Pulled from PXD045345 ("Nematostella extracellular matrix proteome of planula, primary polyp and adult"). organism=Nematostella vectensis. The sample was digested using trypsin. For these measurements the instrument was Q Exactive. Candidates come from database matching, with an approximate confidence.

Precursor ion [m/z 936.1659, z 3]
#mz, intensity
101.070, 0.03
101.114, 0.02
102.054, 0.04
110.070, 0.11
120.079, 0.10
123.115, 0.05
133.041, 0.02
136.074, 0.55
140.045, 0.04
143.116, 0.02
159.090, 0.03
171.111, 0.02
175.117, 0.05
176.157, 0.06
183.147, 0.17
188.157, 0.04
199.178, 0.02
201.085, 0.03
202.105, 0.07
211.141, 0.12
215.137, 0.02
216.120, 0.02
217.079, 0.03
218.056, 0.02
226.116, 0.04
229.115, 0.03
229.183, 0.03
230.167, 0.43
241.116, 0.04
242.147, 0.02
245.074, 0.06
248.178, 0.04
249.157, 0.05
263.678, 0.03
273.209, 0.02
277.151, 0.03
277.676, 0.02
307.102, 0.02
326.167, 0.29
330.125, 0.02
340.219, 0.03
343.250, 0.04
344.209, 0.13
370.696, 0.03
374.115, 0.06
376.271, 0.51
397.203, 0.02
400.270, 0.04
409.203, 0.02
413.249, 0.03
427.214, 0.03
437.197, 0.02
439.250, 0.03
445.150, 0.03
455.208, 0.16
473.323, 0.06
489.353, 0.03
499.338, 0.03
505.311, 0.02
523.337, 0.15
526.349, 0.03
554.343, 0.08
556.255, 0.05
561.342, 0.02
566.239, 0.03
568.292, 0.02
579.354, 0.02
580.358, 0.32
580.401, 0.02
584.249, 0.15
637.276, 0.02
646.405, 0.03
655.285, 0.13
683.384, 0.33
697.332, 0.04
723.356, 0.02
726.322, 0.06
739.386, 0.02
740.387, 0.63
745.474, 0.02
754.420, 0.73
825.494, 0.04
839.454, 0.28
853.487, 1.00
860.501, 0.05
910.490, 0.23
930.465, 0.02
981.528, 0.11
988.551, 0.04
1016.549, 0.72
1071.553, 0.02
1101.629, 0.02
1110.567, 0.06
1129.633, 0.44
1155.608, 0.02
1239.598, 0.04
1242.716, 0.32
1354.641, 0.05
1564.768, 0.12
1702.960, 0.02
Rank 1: [TMT6plex]-NPIEAVYILPLDEEAAVC[Carbamidomethyl]GFK[TMT6plex], 99%
Modified residues: a TMT 6/10/11-plex tag on the N-terminus, carbamidomethylation on C18 and a TMT 6/10/11-plex tag on K21
Monoisotopic mass: 2805.5028 Da
Precursor error: -9.6 ppm
Bond coverage: 18 of 20
Stretches of unproven order: P2-I3, P10-L11
Explained peaks: 376.271 y1, 523.337 y2, 580.358 y3, 740.387 y4, 370.696 y4(2+), 839.454 y5, 910.490 y6, 981.528 y7, 1110.567 y8, 1239.598 y9, 1354.641 y10, 1564.768 y12, 344.209 b1, 554.343 b3, 683.384 b4, 754.420 b5, 853.487 b6, 1016.549 b7, 1129.633 b8, 1242.716 b9, 723.356 y4-NH3, 526.349 a3, 825.494 a6, 988.551 a7, 143.116 int. AV-CO, 171.111 int. AV, 183.147 int. PI-CO, 201.085 int. EA, 211.141 int. PI, 217.079 int. DE-CO, 218.056 int. C[Carbamidomethyl]G, 229.115 int. LD, 242.147 int. AAV, 245.074 int. DE, 249.157 int. YI-CO, 277.151 int. YI, 326.167 int. PLD, 330.125 int. EEA, 374.115 int. DEE, 439.250 int. LPLD, 445.150 int. DEEA, 455.208 int. PLDE, 584.249 int. PLDEE, 655.285 int. PLDEEA, 102.054 imm. E, 120.079 imm. F, 133.041 imm. C(cam), 136.074 imm. Y, 230.167 whole tag